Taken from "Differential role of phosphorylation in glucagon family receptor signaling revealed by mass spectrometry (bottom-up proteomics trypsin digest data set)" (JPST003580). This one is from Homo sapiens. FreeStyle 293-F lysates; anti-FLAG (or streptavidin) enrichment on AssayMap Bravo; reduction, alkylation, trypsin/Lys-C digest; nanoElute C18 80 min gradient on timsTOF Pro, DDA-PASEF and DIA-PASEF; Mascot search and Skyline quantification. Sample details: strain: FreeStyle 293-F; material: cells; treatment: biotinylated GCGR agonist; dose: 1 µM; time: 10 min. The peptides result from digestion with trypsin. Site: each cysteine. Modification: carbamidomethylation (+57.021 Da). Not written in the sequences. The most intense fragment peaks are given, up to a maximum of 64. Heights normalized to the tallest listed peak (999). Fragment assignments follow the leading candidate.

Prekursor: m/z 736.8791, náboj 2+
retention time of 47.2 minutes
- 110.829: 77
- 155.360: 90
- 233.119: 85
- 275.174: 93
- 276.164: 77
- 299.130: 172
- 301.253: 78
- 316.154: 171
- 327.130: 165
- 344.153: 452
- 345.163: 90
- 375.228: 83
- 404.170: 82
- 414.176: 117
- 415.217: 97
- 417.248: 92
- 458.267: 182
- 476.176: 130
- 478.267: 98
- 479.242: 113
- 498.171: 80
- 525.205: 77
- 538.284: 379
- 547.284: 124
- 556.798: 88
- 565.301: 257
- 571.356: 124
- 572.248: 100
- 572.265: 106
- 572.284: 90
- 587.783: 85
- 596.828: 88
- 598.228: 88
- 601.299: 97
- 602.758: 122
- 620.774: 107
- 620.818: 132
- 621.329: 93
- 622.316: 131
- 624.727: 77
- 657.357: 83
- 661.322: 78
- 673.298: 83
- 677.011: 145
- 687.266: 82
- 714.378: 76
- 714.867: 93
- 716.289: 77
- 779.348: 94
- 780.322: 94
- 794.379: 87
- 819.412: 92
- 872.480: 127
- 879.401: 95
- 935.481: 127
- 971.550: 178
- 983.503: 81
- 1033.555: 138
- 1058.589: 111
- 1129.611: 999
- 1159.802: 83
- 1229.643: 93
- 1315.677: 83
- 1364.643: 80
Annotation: -
Top candidate: no peptide assigned
Neutral mass: 1471.744 Da